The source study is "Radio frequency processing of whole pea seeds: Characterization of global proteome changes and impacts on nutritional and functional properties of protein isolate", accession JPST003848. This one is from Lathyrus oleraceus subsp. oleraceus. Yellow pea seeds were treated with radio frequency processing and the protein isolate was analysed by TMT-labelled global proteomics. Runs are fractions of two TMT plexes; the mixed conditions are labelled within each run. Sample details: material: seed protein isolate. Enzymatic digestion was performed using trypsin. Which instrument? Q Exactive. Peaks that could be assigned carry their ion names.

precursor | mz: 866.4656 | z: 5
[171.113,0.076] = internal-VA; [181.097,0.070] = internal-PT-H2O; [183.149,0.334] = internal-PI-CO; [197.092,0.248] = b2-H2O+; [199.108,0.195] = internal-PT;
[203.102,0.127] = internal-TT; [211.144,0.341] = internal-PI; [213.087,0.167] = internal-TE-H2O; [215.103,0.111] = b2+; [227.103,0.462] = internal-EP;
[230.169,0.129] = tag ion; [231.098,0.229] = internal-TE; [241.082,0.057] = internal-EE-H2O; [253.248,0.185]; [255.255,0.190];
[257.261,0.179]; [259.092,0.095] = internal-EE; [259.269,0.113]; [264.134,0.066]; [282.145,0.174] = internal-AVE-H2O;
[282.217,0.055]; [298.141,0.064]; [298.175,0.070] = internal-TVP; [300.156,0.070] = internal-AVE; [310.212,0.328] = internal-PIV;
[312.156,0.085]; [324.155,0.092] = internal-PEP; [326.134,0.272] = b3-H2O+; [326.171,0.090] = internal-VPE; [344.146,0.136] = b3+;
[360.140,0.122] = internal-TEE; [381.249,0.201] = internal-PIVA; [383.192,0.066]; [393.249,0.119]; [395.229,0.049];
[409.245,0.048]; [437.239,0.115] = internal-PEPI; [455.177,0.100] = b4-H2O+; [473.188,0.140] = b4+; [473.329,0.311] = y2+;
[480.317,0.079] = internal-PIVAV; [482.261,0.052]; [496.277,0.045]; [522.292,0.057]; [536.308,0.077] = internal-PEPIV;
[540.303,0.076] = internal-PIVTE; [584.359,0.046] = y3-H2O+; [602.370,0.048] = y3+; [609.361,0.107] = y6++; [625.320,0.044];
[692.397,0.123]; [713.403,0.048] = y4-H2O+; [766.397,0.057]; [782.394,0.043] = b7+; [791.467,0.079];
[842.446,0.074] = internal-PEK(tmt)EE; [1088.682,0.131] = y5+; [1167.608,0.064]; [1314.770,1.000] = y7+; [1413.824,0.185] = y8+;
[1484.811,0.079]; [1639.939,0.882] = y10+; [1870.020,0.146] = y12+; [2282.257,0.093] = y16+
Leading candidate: (ac)-ATEEPIVAVETVPEPIVTEPTTITEPEVPEK(tmt)EEPK(tmt)
Chance of being right: 90%
Other contenders: -
Mods: acetylation on the N-terminus, a TMT 6/10/11-plex tag on K31 and a TMT 6/10/11-plex tag on K35
Molecular formula: C188[13C]8H317N39[15N]2O67
Mass error: +1.1 ppm
Matched intensity: 81%
Protein match: Histone H1 (P08283)
Organism: Pisum sativum